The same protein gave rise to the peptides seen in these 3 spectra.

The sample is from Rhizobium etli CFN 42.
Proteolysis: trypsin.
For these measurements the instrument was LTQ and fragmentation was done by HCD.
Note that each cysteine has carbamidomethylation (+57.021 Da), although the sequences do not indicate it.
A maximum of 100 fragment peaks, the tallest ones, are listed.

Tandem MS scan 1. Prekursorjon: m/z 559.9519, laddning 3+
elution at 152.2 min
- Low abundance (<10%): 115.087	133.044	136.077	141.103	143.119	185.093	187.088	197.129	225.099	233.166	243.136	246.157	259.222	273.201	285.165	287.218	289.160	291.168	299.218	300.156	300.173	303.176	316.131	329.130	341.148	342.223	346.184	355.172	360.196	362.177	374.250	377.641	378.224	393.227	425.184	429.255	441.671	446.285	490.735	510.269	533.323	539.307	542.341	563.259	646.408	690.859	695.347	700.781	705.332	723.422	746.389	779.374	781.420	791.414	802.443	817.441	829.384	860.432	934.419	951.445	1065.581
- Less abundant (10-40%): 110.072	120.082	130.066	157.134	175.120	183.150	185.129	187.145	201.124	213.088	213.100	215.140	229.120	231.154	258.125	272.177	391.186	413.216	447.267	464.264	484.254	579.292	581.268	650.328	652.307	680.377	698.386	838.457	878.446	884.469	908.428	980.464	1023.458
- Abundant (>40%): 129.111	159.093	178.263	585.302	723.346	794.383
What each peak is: y2 (213.100), y4 (413.216), y5 (484.254), y6 (585.302), y7 (698.386), y8 (884.469), b2 (225.099), b6 (581.268), b7 (652.307), b8 (723.346), b8 2+ (362.177), b9 (794.383), b10 (980.464), b10 2+ (490.735), y7-H2O (680.377), b6-H2O (563.259), b8-H2O (705.332), a8 (695.347), internal DLA (300.156), Imm-H (110.072), Imm-W (159.093)
Best hit: SHAGDLAAAWLTASLHG
How sure: 99%

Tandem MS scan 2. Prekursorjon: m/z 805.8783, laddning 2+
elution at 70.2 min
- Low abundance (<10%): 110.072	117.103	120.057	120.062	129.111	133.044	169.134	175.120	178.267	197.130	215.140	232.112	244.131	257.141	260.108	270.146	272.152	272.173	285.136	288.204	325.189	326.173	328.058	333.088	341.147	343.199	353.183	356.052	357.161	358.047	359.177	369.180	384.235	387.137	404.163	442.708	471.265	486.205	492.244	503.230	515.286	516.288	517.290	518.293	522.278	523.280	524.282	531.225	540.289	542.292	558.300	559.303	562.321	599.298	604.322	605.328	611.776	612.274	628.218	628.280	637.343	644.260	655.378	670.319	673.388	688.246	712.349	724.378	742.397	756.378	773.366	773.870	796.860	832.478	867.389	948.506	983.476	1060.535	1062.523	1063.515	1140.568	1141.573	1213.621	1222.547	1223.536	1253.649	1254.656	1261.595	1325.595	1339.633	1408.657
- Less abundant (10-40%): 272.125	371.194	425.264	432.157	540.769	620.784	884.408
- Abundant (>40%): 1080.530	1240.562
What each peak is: y1 (175.120), y2 (288.204), y3 (425.264), y4 (540.289), y5 (637.343), y6 (724.378), y7 (884.408), y7 2+ (442.708), y8 (983.476), y8 2+ (492.244), y9 (1080.530), y9 2+ (540.769), y10 (1240.562), y10 2+ (620.784), y11 (1339.633), y11 2+ (670.319), b3 (272.125), b4 (371.194), b5 (531.225), b6 (628.280), y4-H2O (522.278), y7-NH3 (867.389), y9-H2O (1062.523), y10-H2O (1222.547), y10-NH3 (1223.536), y10-H2O 2+ (611.776), y10-NH3 2+ (612.274), b4-H2O (353.183), a3 (244.131), a4 (343.199), a5 (503.230), internal PV-CO (169.134), internal PV (197.130), internal VC-CO (232.112), internal VC (260.108), internal VCP (357.161), internal VVC (359.177), Imm-H (110.072), Imm-C(cam) (133.044)
Best hit: GDVVCPVCSPDHLR
How sure: 99%

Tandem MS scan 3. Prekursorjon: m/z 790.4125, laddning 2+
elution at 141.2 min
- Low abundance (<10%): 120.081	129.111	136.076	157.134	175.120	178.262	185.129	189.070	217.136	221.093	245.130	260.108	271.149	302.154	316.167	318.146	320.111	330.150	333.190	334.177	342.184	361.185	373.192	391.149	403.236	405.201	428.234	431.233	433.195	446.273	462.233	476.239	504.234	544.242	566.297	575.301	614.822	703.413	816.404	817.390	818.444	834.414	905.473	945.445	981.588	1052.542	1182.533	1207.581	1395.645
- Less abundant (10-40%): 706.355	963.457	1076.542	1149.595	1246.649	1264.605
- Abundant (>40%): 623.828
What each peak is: y1 (175.120), y3 (333.190), y4 (446.273), y7 (703.413), y8 (818.444), y9 (905.473), y10 (1052.542), y11 (1149.595), y11 2+ (575.301), y12 (1246.649), y12 2+ (623.828), b2 (221.093), b3 (334.177), b4 (431.233), y11-H2O 2+ (566.297), y12-H2O 2+ (614.822), b3-H2O (316.167), a4 (403.236), internal PF-CO (217.136), internal PF (245.130), internal PPF (342.184), internal PPFSD (544.242), Imm-F (120.081), Imm-Y (136.076)
Best hit: YGLPPFSDGTVIASR
How sure: 99%
Likely co-fragmented peptide: AIMGMIEQPFTGER (2+), giving b2 (185.129), y3 (361.185), b4 (373.192), y4 (462.233), b5 (504.234), y6 (706.355), y7 (834.414), y8 (963.457), y9 (1076.542), y10 (1207.581), y11 (1264.605), y12 (1395.645)

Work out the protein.
Transcriptional regulator protein, LysR family (RHE_PF00387, Q2JYQ9).

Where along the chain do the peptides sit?
YGLPPFSDGTVIASR (148-162), GDVVCPVCSPDHLR (163-176), SHAGDLAAAWLTASLHG (279-295).

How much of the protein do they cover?
The sequence coverage is 46 of 295 residues, equal to 16%.